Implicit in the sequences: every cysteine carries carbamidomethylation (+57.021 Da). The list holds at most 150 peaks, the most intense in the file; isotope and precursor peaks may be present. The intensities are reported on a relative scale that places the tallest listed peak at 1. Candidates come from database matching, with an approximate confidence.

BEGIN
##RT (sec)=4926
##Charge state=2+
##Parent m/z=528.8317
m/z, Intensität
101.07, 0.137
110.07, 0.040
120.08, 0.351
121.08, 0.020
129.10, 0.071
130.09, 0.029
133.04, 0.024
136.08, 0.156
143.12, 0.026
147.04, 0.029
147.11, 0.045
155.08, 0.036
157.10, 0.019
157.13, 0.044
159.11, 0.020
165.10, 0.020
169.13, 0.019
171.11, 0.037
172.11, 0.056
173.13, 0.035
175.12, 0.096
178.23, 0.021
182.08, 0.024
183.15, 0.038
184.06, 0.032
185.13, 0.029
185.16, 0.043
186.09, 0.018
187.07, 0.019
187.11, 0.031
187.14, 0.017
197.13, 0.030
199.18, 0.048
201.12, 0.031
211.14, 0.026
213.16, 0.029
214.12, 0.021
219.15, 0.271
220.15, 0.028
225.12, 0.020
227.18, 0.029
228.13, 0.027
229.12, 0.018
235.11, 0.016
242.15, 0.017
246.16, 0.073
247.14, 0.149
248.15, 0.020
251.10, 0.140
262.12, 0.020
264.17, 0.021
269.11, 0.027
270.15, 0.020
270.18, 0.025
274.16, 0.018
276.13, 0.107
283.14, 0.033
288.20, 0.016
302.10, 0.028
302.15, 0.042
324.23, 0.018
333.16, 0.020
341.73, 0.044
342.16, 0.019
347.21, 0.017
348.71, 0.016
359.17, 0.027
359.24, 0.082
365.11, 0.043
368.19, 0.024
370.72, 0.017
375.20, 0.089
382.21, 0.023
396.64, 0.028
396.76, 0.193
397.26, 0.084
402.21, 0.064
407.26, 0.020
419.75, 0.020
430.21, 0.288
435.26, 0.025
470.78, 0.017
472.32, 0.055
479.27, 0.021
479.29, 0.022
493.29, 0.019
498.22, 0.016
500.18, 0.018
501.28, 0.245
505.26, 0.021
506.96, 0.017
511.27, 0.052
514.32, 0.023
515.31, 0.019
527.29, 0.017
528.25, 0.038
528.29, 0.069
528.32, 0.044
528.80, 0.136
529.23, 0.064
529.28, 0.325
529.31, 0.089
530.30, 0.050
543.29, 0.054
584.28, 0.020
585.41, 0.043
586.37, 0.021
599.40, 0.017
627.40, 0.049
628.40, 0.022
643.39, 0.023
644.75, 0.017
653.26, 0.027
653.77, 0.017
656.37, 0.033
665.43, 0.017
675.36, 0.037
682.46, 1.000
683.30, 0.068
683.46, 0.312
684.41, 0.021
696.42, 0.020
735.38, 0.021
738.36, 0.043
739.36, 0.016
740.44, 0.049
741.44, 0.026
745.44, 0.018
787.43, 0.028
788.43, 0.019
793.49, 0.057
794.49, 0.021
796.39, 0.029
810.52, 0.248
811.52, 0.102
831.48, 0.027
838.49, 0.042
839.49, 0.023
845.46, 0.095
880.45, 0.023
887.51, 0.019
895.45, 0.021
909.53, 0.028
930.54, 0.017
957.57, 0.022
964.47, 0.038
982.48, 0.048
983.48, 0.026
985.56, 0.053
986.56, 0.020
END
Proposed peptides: {"VFQPLLIAR": "99%"}
Modifications: none | Chemical formula: C51H85N13O11 | Theoretical neutral mass: 1055.6492 Da | Mass error: -0.3 ppm | Matched intensity: 42% | Stretches of unproven order: V1-F2
Marked peaks: imm Q (101.07), imm F (120.08), imm F iso1 (121.08), int IA-CO (157.13), y1+ (175.12), int PL-CO (183.15), int IA (185.13), int LL-CO (199.18), int PL (211.14), a2+ (219.15), a2+ iso1 (220.15), int LL (227.18), y2+ (246.16), b2+ (247.14), b2+ iso1 (248.15), int FQ (276.13), int PLL (324.23), y6++ (341.73), a3+ (347.21), y3+ (359.24), b3+ (375.20), y8-NH3++ (470.78), y4+ (472.32), y5+ (585.41), y6-NH3+ (665.43), y6+ (682.46), y6+ iso1 (683.46), b7-H2O+ (793.49), b7-H2O+ iso1 (794.49), y7+ (810.52), y7+ iso1 (811.52)

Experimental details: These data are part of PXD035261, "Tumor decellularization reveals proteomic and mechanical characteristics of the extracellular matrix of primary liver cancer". Taxon: Homo sapiens. Enzymatic digestion was performed using trypsin. Fragmentation: HCD; instrument: Orbitrap Fusion Lumos.